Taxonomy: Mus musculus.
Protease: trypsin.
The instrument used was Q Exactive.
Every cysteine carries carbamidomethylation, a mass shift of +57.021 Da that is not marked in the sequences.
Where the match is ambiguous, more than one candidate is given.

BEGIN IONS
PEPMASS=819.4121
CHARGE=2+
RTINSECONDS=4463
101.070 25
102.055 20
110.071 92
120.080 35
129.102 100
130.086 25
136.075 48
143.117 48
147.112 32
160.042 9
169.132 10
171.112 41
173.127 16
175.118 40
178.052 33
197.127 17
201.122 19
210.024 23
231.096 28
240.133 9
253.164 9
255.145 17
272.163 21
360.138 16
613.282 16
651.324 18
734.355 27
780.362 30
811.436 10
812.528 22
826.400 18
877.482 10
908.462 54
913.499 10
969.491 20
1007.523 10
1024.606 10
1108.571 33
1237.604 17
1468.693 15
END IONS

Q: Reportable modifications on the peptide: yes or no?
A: No modification to report.

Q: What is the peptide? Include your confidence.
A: AVTEETVKEFMTPR (0.99)

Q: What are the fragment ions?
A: {"Imm-E": 102.055, "Imm-F": 120.080, "a2": 143.117, "b2": 171.112, "int VT-CO": 173.127, "y1": 175.118, "int VT": 201.122, "int TE": 231.096, "y2-NH3": 255.145, "b3": 272.163, "int TEE": 360.138, "b6-H2O": 613.282, "y5": 651.324, "y12(2+)": 734.355, "y6": 780.362, "y7": 908.462, "b9-H2O": 969.491, "y8": 1007.523, "y9": 1108.571, "y10": 1237.604}